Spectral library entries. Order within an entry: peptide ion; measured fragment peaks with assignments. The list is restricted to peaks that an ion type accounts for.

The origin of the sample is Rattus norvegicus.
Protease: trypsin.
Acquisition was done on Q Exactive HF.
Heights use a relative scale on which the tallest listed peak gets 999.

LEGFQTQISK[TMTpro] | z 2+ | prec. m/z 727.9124
(120.081 195) (imm. F)
(177.102 118) (GF-CO internal)
(187.071 32) (EG internal)
(205.097 64) (GF internal)
(212.103 70) (QT-H2O internal)
(215.139 123) (a2)
(230.113 92) (QT internal)
(243.134 201) (b2)
(276.134 72) (FQ internal)
(300.155 222) (b3)
(305.214 78) (whole tag)
(316.129 31) (EGF-H2O internal)
(333.156 84) (GFQ internal)
(334.140 28) (EGF internal)
(340.161 31) (QTQ-H2O internal)
(343.197 19) (TQI internal)
(358.171 41) (QTQ internal)
(419.229 134) (a4)
(434.204 41) (GFQT internal)
(447.223 43) (b4)
(451.320 361) (y1)
(462.198 34) (EGFQ internal)
(520.341 23) (y2-H2O)
(538.352 999) (y2)
(547.288 18) (a5)
(558.255 15) (b5-NH3)
(575.282 34) (b5)
(633.426 16) (y3-H2O)
(651.436 556) (y3)
(658.319 40) (b6-H2O)
(676.330 23) (b6)
(761.484 43) (y4-H2O)
(762.468 156) (y4-NH3)
(779.495 269) (y4)
(786.378 26) (b7-H2O)
(804.387 22) (b7)
(862.533 31) (y5-H2O)
(880.542 432) (y5)
(990.589 64) (y6-H2O)
(991.573 76) (y6-NH3)
(1008.600 85) (y6)
(1212.693 20) (y8)
Confidence: almost certain

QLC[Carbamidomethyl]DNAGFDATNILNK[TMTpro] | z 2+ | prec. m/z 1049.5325
(120.081 36) (imm. F)
(186.087 31) (NA internal)
(214.155 163) (a2)
(224.139 73) (b2-H2O)
(225.123 49) (b2-NH3)
(242.150 89) (b2)
(276.065 105) (C[Carbamidomethyl]D internal)
(301.114 39) (DNA internal)
(305.214 153) (whole tag)
(384.170 46) (b3-H2O)
(385.154 220) (b3-NH3)
(390.108 192) (C[Carbamidomethyl]DN internal)
(391.161 32) (AGFD internal)
(402.181 82) (b3)
(451.320 522) (y1)
(461.145 97) (C[Carbamidomethyl]DNA internal)
(499.197 82) (b4-H2O)
(500.178 74) (b4-NH3)
(517.207 42) (b4)
(548.336 54) (y2-NH3)
(565.363 783) (y2)
(613.239 65) (b5-H2O)
(614.223 159) (b5-NH3)
(631.250 39) (b5)
(661.420 52) (y3-NH3)
(678.447 999) (y3)
(684.276 63) (b6-H2O)
(685.260 549) (b6-NH3)
(741.299 30) (b7-H2O)
(742.282 116) (b7-NH3)
(791.531 310) (y4)
(888.547 55) (y5-NH3)
(889.354 43) (b8-NH3)
(905.573 392) (y5)
(989.596 50) (y6-NH3)
(1003.392 92) (b9-H2O)
(1006.621 365) (y6)
(1060.636 58) (y7-NH3)
(1074.427 29) (b10-H2O)
(1077.659 304) (y7)
(1175.662 79) (y8-NH3)
(1192.685 337) (y8)
(1289.519 47) (b12-H2O)
(1322.732 43) (y9-NH3)
(1339.754 145) (y9)
(1379.753 110) (y10-NH3)
(1396.776 371) (y10)
(1467.815 105) (y11)
(1581.853 44) (y12)
(1696.883 34) (y13)
Confidence: almost certain

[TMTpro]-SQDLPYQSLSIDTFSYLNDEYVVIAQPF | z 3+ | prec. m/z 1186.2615
(120.081 57) (imm. F)
(136.076 60) (imm. Y)
(166.086 57) (y1)
(173.128 17) (SL-CO internal)
(185.128 14) (IA internal)
(185.165 15) (VI-CO internal)
(198.087 16) (QS-H2O internal)
(199.144 11) (VV internal)
(201.123 24) (SL internal)
(213.159 24) (VI internal)
(216.098 14) (QS internal)
(217.082 16) (DT internal)
(230.077 14) (ND internal)
(233.128 25) (PY-CO internal)
(261.124 30) (PY internal)
(263.139 546) (y2)
(288.155 12) (SLS internal)
(313.187 24) (IAQ internal)
(316.150 13) (SID internal)
(343.161 18) (LND internal)
(359.120 31) (NDE internal)
(373.187 44) (y3-H2O)
(374.170 21) (y3-NH3)
(389.183 140) (PYQ internal)
(392.247 19) (b1)
(408.140 18) (DEY internal)
(412.255 13) (VIAQ internal)
(476.214 32) (PYQS internal)
(507.208 14) (DEYV internal)
(520.305 25) (b2)
(522.184 35) (NDEY internal)
(635.332 310) (b3)
(676.330 25) (PYQSLS internal)
(720.420 37) (a4)
(730.405 12) (b4-H2O)
(748.416 999) (b4)
(845.469 93) (b5)
(980.539 26) (a6)
(1008.532 203) (b6)
(1108.594 16) (a7)
(1136.591 228) (b7)
(1205.611 164) (b8-H2O)
(1223.622 253) (b8)
(1318.697 134) (b9-H2O)
(1336.709 124) (b9)
(1405.727 139) (b10-H2O)
(1423.737 111) (b10)
(1518.812 97) (b11-H2O)
(1536.822 28) (b11)
(1651.849 41) (b12)
(1752.899 27) (b13)
Confidence: almost certain